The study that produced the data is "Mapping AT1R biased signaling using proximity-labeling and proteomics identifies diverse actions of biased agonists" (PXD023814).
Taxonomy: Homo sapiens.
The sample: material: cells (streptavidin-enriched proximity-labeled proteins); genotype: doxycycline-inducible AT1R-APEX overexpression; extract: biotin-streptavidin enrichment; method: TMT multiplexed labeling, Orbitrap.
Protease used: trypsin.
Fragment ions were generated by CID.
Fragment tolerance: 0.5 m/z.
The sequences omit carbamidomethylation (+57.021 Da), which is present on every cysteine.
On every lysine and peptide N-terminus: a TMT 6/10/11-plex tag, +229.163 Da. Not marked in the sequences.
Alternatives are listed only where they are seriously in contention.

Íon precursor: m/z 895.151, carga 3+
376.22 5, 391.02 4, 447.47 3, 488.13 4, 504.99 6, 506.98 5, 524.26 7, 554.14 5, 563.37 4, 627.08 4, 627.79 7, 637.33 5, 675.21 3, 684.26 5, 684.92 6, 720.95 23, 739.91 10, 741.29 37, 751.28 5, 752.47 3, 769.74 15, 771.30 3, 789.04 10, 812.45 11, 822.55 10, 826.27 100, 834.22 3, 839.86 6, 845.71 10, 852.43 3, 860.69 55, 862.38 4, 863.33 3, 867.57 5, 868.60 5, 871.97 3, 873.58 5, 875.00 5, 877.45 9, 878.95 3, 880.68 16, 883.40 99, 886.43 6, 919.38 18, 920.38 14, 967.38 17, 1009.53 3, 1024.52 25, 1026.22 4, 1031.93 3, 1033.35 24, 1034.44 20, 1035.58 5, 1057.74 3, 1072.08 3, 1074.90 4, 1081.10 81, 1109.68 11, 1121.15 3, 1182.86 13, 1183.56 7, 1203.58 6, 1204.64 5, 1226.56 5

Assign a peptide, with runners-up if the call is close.
FQEHLQLQNLGINPANIGFSTL
Confidence: 99%

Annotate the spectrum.
524.26 → y5
637.33 → y6
741.29 → b10++
751.28 → y7
769.74 → b11++
771.30 → b4
822.55 → y8
826.27 → b12++
883.40 → b13++
919.38 → y9
967.38 → b15++
1024.52 → b16++
1033.35 → y10
1182.86 → b19++
1203.58 → y12
1204.64 → y12 isotope

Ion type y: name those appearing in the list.
y5, y6, y7, y8, y9, y10 and y12.

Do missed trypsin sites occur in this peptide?
There are none.

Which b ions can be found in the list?
b4, b10, b11, b12, b13, b15, b16 and b19.

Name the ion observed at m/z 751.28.
m/z 751.28 is y7: the last 7 residues (NIGFSTL), charge 1+.